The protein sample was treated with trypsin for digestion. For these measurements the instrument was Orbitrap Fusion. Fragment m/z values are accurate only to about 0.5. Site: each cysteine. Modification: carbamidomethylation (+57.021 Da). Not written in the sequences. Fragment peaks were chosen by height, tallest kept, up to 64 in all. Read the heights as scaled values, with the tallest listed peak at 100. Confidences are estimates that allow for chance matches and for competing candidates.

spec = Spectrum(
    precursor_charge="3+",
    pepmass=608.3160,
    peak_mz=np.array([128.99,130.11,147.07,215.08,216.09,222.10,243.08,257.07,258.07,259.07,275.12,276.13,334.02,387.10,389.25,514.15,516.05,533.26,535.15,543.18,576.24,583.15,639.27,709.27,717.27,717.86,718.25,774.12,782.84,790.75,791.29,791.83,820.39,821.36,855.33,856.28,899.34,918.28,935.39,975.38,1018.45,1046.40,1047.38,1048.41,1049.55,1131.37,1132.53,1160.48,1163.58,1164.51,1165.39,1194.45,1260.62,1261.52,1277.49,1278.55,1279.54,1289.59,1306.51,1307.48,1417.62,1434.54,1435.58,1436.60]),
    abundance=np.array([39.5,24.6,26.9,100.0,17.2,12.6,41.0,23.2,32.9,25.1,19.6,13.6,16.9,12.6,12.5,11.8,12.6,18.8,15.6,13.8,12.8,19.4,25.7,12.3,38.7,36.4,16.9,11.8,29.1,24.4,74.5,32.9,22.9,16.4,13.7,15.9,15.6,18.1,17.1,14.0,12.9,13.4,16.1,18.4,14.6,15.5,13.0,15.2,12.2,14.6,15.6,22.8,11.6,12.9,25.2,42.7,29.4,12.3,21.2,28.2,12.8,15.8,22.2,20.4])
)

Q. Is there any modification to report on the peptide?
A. No, nothing to report.

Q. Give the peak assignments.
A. a2 215.08, y13 2+ 791.29, b2 243.08, y1-H2O 128.99, y12 2+ 717.27, y2-NH3 258.07, y1 147.07, y10 2+ 639.27, y10 1277.49, y2-H2O 257.07, y6 820.39, b12 1435.58, b12 iso1 1436.60, y2 275.12, y8 1048.41, y7 935.39, y4 535.15, y8 iso1 1049.55, y14 2+ 855.33, b12-H2O 1417.62, y9 1163.58

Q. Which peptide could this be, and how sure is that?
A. IEFGVNDIDREFLQK - very strong

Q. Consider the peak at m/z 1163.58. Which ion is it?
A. The signal at m/z 1163.58 is annotated y9: the last 9 residues (DIDREFLQK), charge 1+.